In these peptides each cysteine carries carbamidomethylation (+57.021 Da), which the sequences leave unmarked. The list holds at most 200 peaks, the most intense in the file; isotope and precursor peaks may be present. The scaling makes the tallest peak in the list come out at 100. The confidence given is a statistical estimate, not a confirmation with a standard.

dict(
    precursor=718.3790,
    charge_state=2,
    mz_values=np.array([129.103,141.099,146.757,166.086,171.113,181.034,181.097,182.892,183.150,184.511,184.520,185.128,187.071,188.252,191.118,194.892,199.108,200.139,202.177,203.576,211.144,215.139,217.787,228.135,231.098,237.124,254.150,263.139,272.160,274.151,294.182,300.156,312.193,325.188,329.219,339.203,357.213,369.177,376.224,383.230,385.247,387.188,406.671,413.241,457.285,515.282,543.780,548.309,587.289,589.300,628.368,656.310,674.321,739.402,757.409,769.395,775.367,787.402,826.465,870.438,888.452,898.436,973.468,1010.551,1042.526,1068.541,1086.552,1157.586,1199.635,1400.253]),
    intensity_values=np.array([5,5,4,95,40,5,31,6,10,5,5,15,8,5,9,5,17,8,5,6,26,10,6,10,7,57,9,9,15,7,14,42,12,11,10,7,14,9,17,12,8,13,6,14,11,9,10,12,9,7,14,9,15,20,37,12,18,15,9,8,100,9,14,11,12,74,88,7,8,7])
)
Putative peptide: IGELSKEMPTIAF
ID confidence: almost certain, 99%
Precursor mass error: +0.4 ppm; Share of listed intensity explained: 66%; Bonds covered: 9 of 12; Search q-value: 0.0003; Protein: Nucleolar GTP-binding protein 2 (ngp-1, Q9XXN4); Stretches of unproven order: I1-G2, S5-K6, P9-T10
Fragment ions: y1 at 166.086, y2 at 237.124, y5 at 548.309, b2 at 171.113, b3 at 300.156, b4 at 413.241, b6 at 628.368, b7 at 757.409, b8 at 888.452, b10 at 1086.552, b10^2+ at 543.780, b11 at 1199.635, b7-H2O at 739.402, b8-H2O at 870.438, b10-H2O at 1068.541, a3 at 272.160, a4 at 385.247, internal-PT-H2O at 181.097, internal-IA at 185.128, internal-GE at 187.071, internal-PT at 199.108, internal-TI at 215.139, internal-PTI-H2O at 294.182, internal-PTI at 312.193, internal-LSK at 329.219, internal-PTIA at 383.230, internal-GELS at 387.188

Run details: The sample material stems from Caenorhabditis elegans. Conditions of this sample: strain: syp-4::ha(ie29); gfp::cosa-1(meIs8); genotype: HA-tagged SYP-4, GFP-tagged COSA-1; material: meiotic nuclei from germline; time: young adult (48 hours after L1); medium: peptone-enriched nematode growth medium with E. coli OP50; treatment: bait: anti-HA antibody (SYP-4::HA); extract: anti-HA immunoprecipitation, in-gel digestion. Proteolysis: chymotrypsin.